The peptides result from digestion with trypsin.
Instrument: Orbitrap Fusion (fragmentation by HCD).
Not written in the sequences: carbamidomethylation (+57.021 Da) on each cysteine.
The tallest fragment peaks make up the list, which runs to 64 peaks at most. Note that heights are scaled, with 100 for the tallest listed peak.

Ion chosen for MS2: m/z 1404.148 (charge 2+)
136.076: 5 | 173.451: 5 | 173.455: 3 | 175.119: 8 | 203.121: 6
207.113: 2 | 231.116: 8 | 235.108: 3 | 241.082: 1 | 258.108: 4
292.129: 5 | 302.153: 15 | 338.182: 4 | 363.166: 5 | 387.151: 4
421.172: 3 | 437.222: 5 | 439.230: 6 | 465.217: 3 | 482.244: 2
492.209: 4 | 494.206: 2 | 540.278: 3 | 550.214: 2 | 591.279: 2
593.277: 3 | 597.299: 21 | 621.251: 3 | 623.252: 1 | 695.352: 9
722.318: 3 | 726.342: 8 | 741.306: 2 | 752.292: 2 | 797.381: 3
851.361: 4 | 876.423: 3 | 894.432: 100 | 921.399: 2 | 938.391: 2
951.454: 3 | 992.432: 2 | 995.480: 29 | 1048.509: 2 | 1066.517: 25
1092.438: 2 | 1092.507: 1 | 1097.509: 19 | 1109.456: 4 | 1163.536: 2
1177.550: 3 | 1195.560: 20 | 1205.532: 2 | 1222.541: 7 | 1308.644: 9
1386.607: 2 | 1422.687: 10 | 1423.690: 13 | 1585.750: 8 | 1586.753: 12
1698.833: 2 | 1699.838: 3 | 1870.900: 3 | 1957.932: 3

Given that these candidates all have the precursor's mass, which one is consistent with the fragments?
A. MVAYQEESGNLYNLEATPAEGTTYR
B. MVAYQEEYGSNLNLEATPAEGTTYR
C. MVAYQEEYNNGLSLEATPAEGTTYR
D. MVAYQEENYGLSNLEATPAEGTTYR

The answer is A.

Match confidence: 0.99
What each peak is: imm(Y) at 136.08, y1 at 175.12, a2 at 203.12, int AY-CO at 207.11, b2 at 231.12, int AY at 235.11, int QE at 258.11, int YQ at 292.13, b3 at 302.15, y2 at 338.18, int AYQ at 363.17, int QEE at 387.15, int YQE at 421.17, a4 at 437.22, y3 at 439.23, b4 at 465.22, int AYQE at 492.21, y4 at 540.28, int YQEE at 550.21, b5 at 593.28, y5 at 597.30, b6 at 722.32, y6 at 726.34, y7 at 797.38, b7 at 851.36, y8-H2O at 876.42, y8 at 894.43, b8 at 938.39, y9 at 995.48, y10-H2O at 1048.51, y10 at 1066.52, b10-NH3 at 1092.44, b10 at 1109.46, y21-NH3²⁺ at 1163.54, y11-H2O at 1177.55, y11 at 1195.56, b11 at 1222.54, y12 at 1308.64, y13 at 1422.69, y13 13C at 1423.69, y14 at 1585.75, y14 13C at 1586.75, y15 at 1698.83, y15 13C at 1699.84